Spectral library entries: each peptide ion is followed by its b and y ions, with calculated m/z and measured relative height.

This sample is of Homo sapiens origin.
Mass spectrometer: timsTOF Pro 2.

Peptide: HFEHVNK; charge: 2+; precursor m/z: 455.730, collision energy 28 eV
{285.135, 1.00} "b2"
{414.177, 0.21} "b3"
{551.236, 0.42} "b4"
{626.326, 0.91} "y5"
{764.347, 0.69} "b6"
{773.394, 0.75} "y6"

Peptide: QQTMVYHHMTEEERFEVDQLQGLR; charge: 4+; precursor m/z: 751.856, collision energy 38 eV
{473.283, 0.56} "y4"
{513.235, 0.50} "b8++"
{586.367, 0.36} "y5"
{714.426, 0.53} "y6"
{745.392, 0.40} "y12++"
{751.344, 0.72} "b6"
{829.453, 1.00} "y7"
{924.958, 0.78} "y15++"
{928.521, 0.06} "y8"
{990.478, 0.48} "y16++"
{1059.008, 0.67} "y17++"
{1127.537, 0.59} "y18++"
{1156.503, 0.06} "b9"

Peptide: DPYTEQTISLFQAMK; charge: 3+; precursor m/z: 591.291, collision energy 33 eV
{278.153, 0.38} "y2"
{349.190, 0.24} "y3"
{376.150, 0.21} "b3"
{477.198, 0.38} "b4"
{477.249, 0.17} "y4"
{606.241, 0.08} "b5"
{624.317, 0.05} "y5"
{734.299, 0.45} "b6"
{737.401, 0.21} "y6"
{824.433, 1.00} "y7"
{835.347, 0.39} "b7"
{937.518, 0.04} "y8"
{948.431, 0.07} "b8"
{1035.463, 0.16} "b9"
{1038.565, 0.09} "y9"
{1166.624, 0.11} "y10"

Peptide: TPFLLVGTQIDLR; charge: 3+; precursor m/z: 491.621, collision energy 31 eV
{288.203, 0.98} "y2"
{346.176, 0.65} "b3"
{403.230, 0.36} "y3"
{459.260, 0.44} "b4"
{516.314, 0.73} "y4"
{572.344, 0.59} "b5"
{644.373, 0.44} "y5"
{671.413, 0.32} "b6"
{686.403, 0.58} "y12++"
{728.434, 0.23} "b7"
{745.420, 0.47} "y6"
{802.442, 1.00} "y7"
{829.482, 0.27} "b8"

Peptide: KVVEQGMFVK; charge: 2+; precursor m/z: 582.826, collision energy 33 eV
{228.171, 0.43} "b2"
{456.282, 0.59} "b4"
{524.290, 0.26} "y4"
{581.312, 0.46} "y5"
{584.340, 1.00} "b5"
{641.362, 0.66} "b6"
{709.370, 0.70} "y6"
{772.402, 0.33} "b7"
{838.413, 0.72} "y7"
{919.471, 0.76} "b8"
{937.481, 0.22} "y8"
{1018.539, 0.20} "b9"
{1036.550, 0.49} "y9"

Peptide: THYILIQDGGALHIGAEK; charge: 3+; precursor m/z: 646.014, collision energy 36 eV
{239.114, 0.58} "b2"
{402.177, 0.57} "b3"
{404.214, 0.30} "y4"
{476.764, 0.70} "y10++"
{515.261, 0.46} "b4"
{517.298, 0.43} "y5"
{534.278, 0.33} "y11++"
{598.307, 0.67} "y12++"
{628.345, 1.00} "b5"
{654.357, 0.32} "y6"
{654.849, 0.39} "y13++"
{711.391, 0.40} "y14++"
{741.429, 0.29} "b6"
{767.441, 0.30} "y7"
{767.933, 0.30} "y15++"
{838.478, 0.48} "y8"
{849.465, 0.50} "y16++"
{869.488, 0.21} "b7"
{895.500, 0.32} "y9"
{952.521, 0.27} "y10"
{984.515, 0.17} "b8"
{1067.548, 0.56} "y11"
{1098.558, 0.20} "b10"
{1169.595, 0.18} "b11"
{1195.607, 0.79} "y12"
{1308.691, 0.30} "y13"

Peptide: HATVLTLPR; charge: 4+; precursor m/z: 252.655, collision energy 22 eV
{312.179, 0.59} "b6++"
{400.255, 0.06} "y7++"
{409.219, 1.00} "b4"
{486.303, 0.55} "y4"
{522.303, 0.43} "b5"

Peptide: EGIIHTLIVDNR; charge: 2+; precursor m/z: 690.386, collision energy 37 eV
{300.155, 0.80} "b3"
{413.239, 0.48} "b4"
{616.341, 0.70} "y5"
{729.425, 1.00} "y6"
{830.473, 0.63} "y7"
{877.514, 0.42} "b8"
{1250.722, 0.30} "y11"